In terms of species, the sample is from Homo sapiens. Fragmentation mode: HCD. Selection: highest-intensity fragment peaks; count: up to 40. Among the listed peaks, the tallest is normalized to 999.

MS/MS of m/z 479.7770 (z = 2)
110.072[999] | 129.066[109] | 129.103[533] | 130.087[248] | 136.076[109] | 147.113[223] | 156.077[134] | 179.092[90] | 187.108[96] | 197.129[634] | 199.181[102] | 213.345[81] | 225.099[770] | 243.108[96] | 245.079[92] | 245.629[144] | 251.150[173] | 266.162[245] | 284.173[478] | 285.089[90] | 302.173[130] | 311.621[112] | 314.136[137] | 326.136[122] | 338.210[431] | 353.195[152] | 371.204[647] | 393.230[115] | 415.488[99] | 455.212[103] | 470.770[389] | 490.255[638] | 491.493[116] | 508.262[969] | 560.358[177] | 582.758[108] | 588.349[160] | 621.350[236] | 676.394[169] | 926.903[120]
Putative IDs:
1. [Gln->pyro-Glu]-QILLHSHK [99%]
Mods: cyclisation to pyroglutamate on the N-terminus | Formula: C44H71N13O11 | Error: -0.2 ppm | Share of listed intensity explained: 79% | From protein: Cytosolic non-specific dipeptidase (CNDP2, Q96KP4) | Order taken from the database: Q1-L3
Ions assigned:
H immonium	110.07
y1-H2O	129.10
y1-NH3	130.09
y1	147.11
a2	197.13
internal HS	225.10
y4-H2O++	245.63
internal LH	251.15
y2-H2O	266.16
y2	284.17
y5-H2O++	302.17
b3	338.21
y3-H2O	353.20
y3	371.20
precursor-H2O++	470.77
y4-H2O	490.26
y4	508.26
a5	560.36
b5	588.35
y5	621.35